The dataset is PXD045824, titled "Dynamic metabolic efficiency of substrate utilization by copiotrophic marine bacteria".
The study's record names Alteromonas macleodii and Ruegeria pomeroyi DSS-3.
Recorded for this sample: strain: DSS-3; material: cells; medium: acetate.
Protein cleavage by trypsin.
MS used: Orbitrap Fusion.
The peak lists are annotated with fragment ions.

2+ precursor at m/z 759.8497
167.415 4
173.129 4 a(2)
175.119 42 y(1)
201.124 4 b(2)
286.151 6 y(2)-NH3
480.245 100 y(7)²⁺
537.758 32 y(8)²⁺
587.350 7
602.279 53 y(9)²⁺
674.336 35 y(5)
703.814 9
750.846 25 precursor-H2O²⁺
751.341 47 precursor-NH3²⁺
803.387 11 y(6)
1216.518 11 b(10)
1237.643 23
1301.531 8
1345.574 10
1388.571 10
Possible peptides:
1. ISDEDREGWQQR | almost certain, 99%
Elemental formula: C62H95N21O24
Intensity explained: 84%
Bonds covered: 8 of 11
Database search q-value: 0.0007
Species: Ruegeria pomeroyi
Neutral mass: 1517.685 Da